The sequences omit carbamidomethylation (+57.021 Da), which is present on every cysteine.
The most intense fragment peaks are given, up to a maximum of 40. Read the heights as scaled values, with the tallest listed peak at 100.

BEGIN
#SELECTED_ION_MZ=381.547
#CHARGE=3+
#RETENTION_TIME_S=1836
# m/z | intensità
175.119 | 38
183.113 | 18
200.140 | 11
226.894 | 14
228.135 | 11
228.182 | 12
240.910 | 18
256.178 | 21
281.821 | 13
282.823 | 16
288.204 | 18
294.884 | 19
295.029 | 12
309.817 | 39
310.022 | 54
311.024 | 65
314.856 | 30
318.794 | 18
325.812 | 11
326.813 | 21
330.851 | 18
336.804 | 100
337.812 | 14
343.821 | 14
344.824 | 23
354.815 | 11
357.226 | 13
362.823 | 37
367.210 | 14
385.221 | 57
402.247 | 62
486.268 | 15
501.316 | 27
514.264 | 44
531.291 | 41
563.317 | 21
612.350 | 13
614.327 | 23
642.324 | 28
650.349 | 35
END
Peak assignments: {"175.119": "y1 +R", "288.204": "y2 +L", "402.247": "y3 +N", "501.316": "y4 +V", "256.178": "b2 +RV", "385.221": "b3 +E", "514.264": "b4 +E", "642.324": "b5 +Q", "612.350": "y5-NH3", "367.210": "b3-H2O", "228.182": "a2", "357.226": "a3", "486.268": "a4", "614.327": "a5"}
First choice: RVEEQVNLR (99%)
PTMs: none | Theoretical neutral mass: 1141.6204 Da | Explained intensity: 36% | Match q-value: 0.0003 | Observed mass: 1141.619 Da | Order taken from the database: R1-V2

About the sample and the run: Digestion enzyme: trypsin. Note that the instrument was Orbitrap Fusion Lumos.